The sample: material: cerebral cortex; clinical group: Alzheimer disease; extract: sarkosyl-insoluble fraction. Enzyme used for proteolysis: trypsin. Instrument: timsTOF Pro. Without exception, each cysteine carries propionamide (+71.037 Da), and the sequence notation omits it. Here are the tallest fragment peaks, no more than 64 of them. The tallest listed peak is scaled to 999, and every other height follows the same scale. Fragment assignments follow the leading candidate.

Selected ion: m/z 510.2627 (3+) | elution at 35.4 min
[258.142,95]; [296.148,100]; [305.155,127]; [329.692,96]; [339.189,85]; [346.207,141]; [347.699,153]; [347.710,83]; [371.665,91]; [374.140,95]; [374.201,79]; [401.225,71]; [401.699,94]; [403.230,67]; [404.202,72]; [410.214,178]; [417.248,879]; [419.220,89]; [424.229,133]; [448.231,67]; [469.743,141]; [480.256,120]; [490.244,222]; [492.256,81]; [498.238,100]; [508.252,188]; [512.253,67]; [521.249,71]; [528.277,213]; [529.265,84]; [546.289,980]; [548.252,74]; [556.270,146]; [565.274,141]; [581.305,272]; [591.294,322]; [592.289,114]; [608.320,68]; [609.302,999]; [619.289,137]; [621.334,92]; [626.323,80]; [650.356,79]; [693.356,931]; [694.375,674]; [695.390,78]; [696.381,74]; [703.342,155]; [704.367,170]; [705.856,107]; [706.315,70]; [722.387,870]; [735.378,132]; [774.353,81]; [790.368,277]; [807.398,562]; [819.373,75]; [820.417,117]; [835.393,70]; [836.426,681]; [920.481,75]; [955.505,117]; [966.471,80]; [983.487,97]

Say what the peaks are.
* 346.207 = y(3)
* 417.248 = y(4)
* 546.289 = y(5)
* 693.356 = y(6)
* 807.398 = y(7)
* 404.202 = y(7)++
* 920.481 = y(8)
* 508.252 = b(4)
* 609.302 = b(5)
* 305.155 = b(5)++
* 722.387 = b(6)
* 836.426 = b(7)
* 983.487 = b(8)
* 492.256 = b(8)++
* 592.289 = b(10)++
* 258.142 = y(2)-NH3
* 528.277 = y(5)-H2O
* 529.265 = y(5)-NH3
* 790.368 = y(7)-NH3
* 705.856 = y(12)-NH3++
* 490.244 = b(4)-H2O
* 591.294 = b(5)-H2O
* 296.148 = b(5)-H2O++
* 704.367 = b(6)-H2O
* 966.471 = b(8)-NH3
* 548.252 = b(9)-NH3++
* 619.289 = b(11)-NH3++
* 480.256 = a(4)
* 581.305 = a(5)
* 955.505 = a(8)

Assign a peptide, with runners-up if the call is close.
  TSRYTLNFEAAQK, 99%

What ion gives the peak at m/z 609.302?
The ion observed at m/z 609.302 is b(5). It represents the first 5 residues (TSRYT), charge 1+.